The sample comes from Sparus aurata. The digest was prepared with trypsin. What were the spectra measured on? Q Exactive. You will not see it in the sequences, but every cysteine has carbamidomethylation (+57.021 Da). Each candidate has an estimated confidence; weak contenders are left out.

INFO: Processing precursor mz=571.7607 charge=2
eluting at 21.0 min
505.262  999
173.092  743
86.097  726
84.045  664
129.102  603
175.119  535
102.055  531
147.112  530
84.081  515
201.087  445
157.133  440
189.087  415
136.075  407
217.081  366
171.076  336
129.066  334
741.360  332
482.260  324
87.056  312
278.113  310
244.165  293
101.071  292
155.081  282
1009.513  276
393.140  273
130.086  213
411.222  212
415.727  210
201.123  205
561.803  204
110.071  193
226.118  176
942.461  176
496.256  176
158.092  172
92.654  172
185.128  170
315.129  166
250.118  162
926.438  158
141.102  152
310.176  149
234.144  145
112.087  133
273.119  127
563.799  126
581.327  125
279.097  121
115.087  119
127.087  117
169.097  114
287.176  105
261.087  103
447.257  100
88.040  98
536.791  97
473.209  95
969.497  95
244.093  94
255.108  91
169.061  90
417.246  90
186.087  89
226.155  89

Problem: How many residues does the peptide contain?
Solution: Residues: 10.

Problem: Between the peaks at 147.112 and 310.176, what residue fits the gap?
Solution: The distance between the peaks is 163.064, which fits the residue mass of tyrosine (Y), 163.063.

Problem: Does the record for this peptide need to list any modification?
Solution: Nope.

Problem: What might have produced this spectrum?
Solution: {"TDGQCVATYK": "almost certain"}

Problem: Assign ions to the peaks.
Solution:
Q-NH3 immonium: 84.045
K-NH3 immonium: 84.081
D immonium: 88.040
Q immonium: 101.071
y1-H2O: 129.102
y1-NH3: 130.086
Y immonium: 136.075
y1: 147.112
a2: 189.087
b2: 217.081
y2: 310.176
y3: 411.222
y4: 482.260
y5: 581.327
y6: 741.360
y8: 926.438

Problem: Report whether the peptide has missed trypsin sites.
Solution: It has none.

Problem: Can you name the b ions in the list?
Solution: b2.

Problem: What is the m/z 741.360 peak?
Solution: mz=741.360; ion=y6; description=the last 6 residues (CVATYK), charge 1+

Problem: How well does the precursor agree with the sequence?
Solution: Expected m/z 571.7610; deviation -0.5 ppm.